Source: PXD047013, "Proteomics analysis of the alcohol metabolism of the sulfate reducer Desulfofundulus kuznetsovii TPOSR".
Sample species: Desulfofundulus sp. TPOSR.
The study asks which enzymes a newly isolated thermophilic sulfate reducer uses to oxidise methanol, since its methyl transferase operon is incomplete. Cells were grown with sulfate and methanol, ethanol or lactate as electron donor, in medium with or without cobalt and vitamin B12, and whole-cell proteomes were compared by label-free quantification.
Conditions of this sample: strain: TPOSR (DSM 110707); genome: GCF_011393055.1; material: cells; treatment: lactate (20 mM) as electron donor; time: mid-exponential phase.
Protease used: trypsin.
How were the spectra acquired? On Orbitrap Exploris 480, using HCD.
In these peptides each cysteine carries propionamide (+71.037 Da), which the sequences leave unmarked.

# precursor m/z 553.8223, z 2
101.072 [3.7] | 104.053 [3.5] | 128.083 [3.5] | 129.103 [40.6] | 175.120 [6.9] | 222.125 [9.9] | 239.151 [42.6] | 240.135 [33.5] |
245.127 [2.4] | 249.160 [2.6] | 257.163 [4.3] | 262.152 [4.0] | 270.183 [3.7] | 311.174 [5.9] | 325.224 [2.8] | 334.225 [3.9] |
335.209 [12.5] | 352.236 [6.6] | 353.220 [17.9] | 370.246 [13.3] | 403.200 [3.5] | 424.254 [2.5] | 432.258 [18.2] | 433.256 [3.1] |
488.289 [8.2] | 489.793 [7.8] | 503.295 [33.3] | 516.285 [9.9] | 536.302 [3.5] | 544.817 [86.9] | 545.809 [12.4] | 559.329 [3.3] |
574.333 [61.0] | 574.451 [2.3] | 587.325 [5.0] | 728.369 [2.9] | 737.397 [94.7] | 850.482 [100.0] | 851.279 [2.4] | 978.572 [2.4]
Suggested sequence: QKLYAAGISR (prob. 0.99)
Monoisotopic mass: 1105.6244 Da
Error: +5.1 ppm
Cleavages seen: 8 of 9
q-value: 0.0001
Protein match: Small ribosomal subunit protein uS3 (rpsC, A0A1M6G884)
Precursor neutral mass: 1105.630 Da
Matched peaks:
101.072 [3.7] <a1> | 104.053 [3.5] <unassigned> | 128.083 [3.5] <unassigned> | 129.103 [40.6] <unassigned> | 175.120 [6.9] <y1> | 222.125 [9.9] <unassigned> | 239.151 [42.6] <b2-18> | 240.135 [33.5] <b2-17> |
245.127 [2.4] <y2-17> | 249.160 [2.6] <unassigned> | 257.163 [4.3] <b2> | 262.152 [4.0] <y2> | 270.183 [3.7] <unassigned> | 311.174 [5.9] <unassigned> | 325.224 [2.8] <unassigned> | 334.225 [3.9] <unassigned> |
335.209 [12.5] <unassigned> | 352.236 [6.6] <b3-18> | 353.220 [17.9] <b3-17> | 370.246 [13.3] <b3> | 403.200 [3.5] <unassigned> | 424.254 [2.5] <unassigned> | 432.258 [18.2] <y4> | 433.256 [3.1] <unassigned> |
488.289 [8.2] <unassigned> | 489.793 [7.8] <y9(2+)> | 503.295 [33.3] <y5> | 516.285 [9.9] <b4-17> | 536.302 [3.5] <unassigned> | 544.817 [86.9] <precursor-18(2+)> | 545.809 [12.4] <unassigned> | 559.329 [3.3] <unassigned> |
574.333 [61.0] <y6> | 574.451 [2.3] <unassigned> | 587.325 [5.0] <b5-17> | 728.369 [2.9] <unassigned> | 737.397 [94.7] <y7> | 850.482 [100.0] <y8> | 851.279 [2.4] <unassigned> | 978.572 [2.4] <y9>